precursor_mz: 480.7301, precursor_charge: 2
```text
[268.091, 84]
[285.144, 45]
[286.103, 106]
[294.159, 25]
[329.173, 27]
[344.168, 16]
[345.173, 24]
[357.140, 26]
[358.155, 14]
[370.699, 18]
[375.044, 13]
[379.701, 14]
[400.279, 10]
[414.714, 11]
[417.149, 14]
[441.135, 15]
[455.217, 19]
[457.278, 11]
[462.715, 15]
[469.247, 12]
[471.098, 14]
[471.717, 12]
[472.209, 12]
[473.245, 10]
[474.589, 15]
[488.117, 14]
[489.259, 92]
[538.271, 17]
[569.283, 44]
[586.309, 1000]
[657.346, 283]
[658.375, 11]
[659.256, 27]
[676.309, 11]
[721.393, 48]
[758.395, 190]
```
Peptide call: DSTAPQWR [almost certain]
Mods: none | Formula: C41H61N13O14 | Cleavages seen: 4 of 7 | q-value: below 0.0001 | Protein's organism: Caulobacter vibrioides
Interpreted peaks: y4-NH3^2+ (285.144), b3-H2O (286.103), y5^2+ (329.173), y2-NH3 (344.168), b4-H2O (357.140), y6-H2O^2+ (370.699), y6^2+ (379.701), b5 (472.209), y3 (489.259), y4-NH3 (569.283), y4 (586.309), y5 (657.346), y6 (758.395)

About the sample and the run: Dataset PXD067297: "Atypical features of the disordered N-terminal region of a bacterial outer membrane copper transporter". The biological source of the sample is Caulobacter vibrioides NA1000. The sample: strain: NA1000; medium: PYE. The digestion used trypsin. MS/MS acquired on timsTOF Pro.